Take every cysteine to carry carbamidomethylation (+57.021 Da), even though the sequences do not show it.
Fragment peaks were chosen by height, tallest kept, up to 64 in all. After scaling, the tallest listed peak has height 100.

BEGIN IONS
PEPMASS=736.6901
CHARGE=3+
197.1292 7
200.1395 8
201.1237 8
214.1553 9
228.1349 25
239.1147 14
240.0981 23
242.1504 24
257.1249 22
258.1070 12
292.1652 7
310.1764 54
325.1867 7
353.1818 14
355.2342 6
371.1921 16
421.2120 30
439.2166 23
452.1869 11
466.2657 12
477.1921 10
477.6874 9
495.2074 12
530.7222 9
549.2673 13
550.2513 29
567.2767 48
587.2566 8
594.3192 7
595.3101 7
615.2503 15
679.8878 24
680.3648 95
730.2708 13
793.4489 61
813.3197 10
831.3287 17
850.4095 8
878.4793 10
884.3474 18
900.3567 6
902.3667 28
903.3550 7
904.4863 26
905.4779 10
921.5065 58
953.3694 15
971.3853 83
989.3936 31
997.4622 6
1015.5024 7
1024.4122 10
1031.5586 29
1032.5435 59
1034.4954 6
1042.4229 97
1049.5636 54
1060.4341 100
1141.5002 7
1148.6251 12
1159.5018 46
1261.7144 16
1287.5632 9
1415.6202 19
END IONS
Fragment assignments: 200.1395 = internal-VQ-CO; 214.1553 = internal-QI-CO; 228.1349 = internal-VQ; 240.0981 = internal-QE-H2O; 242.1504 = internal-QI; 257.1249 = internal-QQ; 258.1070 = internal-QE; 292.1652 = y2-H2O; 310.1764 = y2; 353.1818 = internal-LQE-H2O; 355.2342 = internal-QIL; 371.1921 = internal-LQE; 421.2120 = y3-H2O; 439.2166 = y3; 452.1869 = b4; 495.2074 = b9²⁺; 530.7222 = b10²⁺; 549.2673 = y4-H2O; 550.2513 = y4-NH3; 567.2767 = y4; 587.2566 = a5; 615.2503 = b5; 680.3648 = y5; 730.2708 = b6; 793.4489 = y6; 813.3197 = b7-H2O; 831.3287 = b7; 884.3474 = b8-H2O; 902.3667 = b8; 904.4863 = y7-NH3; 921.5065 = y7; 971.3853 = b9-H2O; 989.3936 = b9; 1031.5586 = y8-H2O; 1032.5435 = y8-NH3; 1042.4229 = b10-H2O; 1049.5636 = y8; 1060.4341 = b10; 1141.5002 = b11-H2O; 1148.6251 = y9; 1159.5018 = b11; 1287.5632 = b12; 1415.6202 = b13
Peptide call: GQEHYDTASAVQQILQEYK
Conf.: near certain
Modifications: none
Calculated monoisotopic mass: 2207.0495 Da
Error: -0.5 ppm
Share of listed intensity explained: 86%
Bond coverage: 14 of 18
From protein: ATP synthase subunit beta (BJF96_g6246, A0A2J8CRE1)
Position in protein: 401-419
Taxon: Verticillium dahliae
Termini: one end was not made by the enzyme
Stretches of unproven order: G1-H4, Y18-K19

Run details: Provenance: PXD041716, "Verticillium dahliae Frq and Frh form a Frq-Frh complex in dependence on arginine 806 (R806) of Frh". The biological material was derived from Verticillium dahliae JR2. Proteins were digested with trypsin. What were the spectra measured on? Q Exactive HF. Fragments with a clear isotope pattern were recalculated as singly charged ions.